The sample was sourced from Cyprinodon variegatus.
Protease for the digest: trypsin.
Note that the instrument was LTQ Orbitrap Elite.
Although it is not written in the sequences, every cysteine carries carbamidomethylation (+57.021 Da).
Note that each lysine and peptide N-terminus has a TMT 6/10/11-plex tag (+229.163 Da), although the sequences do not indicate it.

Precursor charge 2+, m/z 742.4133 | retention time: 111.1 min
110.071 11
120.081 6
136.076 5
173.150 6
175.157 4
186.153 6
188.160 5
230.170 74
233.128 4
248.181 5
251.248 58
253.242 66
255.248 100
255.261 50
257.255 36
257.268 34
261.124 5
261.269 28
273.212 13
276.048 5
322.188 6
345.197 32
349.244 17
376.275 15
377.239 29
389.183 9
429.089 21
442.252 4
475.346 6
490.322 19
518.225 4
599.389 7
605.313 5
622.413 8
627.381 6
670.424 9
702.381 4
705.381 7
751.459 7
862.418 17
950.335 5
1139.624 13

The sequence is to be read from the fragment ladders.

With m/z 742.4133 and charge 2+, the precursor has a neutral mass of 1482.812 Da.

Beginning at water plus a proton (19.018), read the y ions from the C-terminus:
y1 376.275: +357.257 = K(+229.16)
y2 475.346: +99.071 = V
y3 622.413: +147.067 = F
y4 751.459: +129.046 = E
y(n) 1139.624: +388.165 = a gap, not read here
The gap from the last y ion to the whole peptide (MH+) is 344.20, which corresponds to D with the terminal +229.16

b ladder from the N-terminus, baseline proton = 1.007:
b1 345.197: +344.190 = D with the terminal +229.16
b2 442.252: +97.055 = P
b3 605.313: +163.061 = Y
b5 862.418: +257.105 = maybe A + W, or E + Q; order not shown
MH+ minus water minus the last b ion: 603.39 = a gap, not read here

Joining the ladders at b 605.313 and y 751.459: 128.05 = Q

The matched sequence, DPYQEFVK, has a theoretical mass of 1482.812 Da.

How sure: very strong, 99%
Identified fragments:
376.275	y1
475.346	y2
622.413	y3
751.459	y4
1139.624	y7
345.197	b1
442.252	b2
605.313	b3
862.418	b5
120.081	imm(F)
136.076	imm(Y)
230.170	cleaved tag